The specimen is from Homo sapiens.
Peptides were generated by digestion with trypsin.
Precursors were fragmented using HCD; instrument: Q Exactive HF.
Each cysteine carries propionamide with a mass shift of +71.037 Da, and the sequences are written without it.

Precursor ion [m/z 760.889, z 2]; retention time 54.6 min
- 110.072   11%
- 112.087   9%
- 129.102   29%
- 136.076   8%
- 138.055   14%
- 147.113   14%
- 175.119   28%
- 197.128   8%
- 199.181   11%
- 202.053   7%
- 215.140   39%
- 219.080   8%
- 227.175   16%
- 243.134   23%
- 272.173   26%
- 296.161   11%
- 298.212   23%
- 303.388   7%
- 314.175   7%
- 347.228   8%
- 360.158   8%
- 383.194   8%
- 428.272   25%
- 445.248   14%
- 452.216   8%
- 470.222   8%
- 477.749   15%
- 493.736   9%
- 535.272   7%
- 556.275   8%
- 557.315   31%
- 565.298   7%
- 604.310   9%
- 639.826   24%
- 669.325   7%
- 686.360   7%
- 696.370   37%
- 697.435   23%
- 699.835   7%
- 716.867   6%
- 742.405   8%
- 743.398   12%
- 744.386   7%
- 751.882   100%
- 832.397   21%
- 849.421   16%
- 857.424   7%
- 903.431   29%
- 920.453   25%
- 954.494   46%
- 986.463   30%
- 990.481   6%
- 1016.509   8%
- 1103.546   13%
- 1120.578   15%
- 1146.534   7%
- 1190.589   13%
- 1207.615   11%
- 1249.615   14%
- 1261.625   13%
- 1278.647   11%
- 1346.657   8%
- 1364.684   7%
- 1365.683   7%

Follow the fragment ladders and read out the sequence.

Precursor neutral mass is 1519.763 Da (m/z 760.889, charge state 2+).

y series from the C-terminal end, starting value H2O + H+ (19.018):
y1 175.119: +156.101 = R
y2 272.173: +97.054 = P
y3 428.272: +156.099 = R
y4 557.315: +129.043 = E
y5 686.360: +129.045 = E
y6 849.421: +163.061 = Y
y7 920.453: +71.032 = A
y9 1120.578: +200.125 = maybe L/I + S, or T + V; order not shown
y10 1207.615: +87.037 = S
y11 1278.647: +71.032 = A
MH+ - last y ion: 242.12 = maybe E + L/I, or K + N; order not shown

Starting from a proton (1.007), the b series reads from the N-terminus:
b2 243.134: +242.127 = maybe E + L/I, or K + N; order not shown
b3 314.175: +71.041 = A
b(n) 1249.615: +935.440 = a gap of unknown composition
b(n) 1346.657: +97.042 = P
Final b -> MH+ less water: 156.10 = R

What the steps support is <gap 242.127>AS<gap 200.125>AYEERPR; they leave the rest open.

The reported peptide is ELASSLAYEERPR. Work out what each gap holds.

EL weighs 242.127, for the gap of 242.127.
SL weighs 200.116, for the gap of 200.125.
Total: 1519.763 Da calculated, 1519.763 Da from the precursor.

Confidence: confident
Fragment assignments: 112.09 R-NH3 immonium, 136.08 Y immonium, 175.12 y(1), 215.14 a(2), 243.13 b(2), 272.17 y(2), 296.16 b(3)-H2O, 314.18 b(3), 383.19 b(4)-H2O, 428.27 y(3), 452.22 y(7)-NH3 2+, 470.22 b(5)-H2O, 557.32 y(4), 604.31 y(10) 2+, 639.83 y(11) 2+, 669.33 y(5)-NH3, 686.36 y(5), 696.37 y(12) 2+, 751.88 precursor-H2O 2+, 832.40 y(6)-NH3, 849.42 y(6), 903.43 y(7)-NH3, 920.45 y(7), 1016.51 y(8)-NH3, 1103.55 y(9)-NH3, 1120.58 y(9), 1190.59 y(10)-NH3, 1207.62 y(10), 1249.62 b(11), 1261.63 y(11)-NH3, 1278.65 y(11), 1346.66 b(12)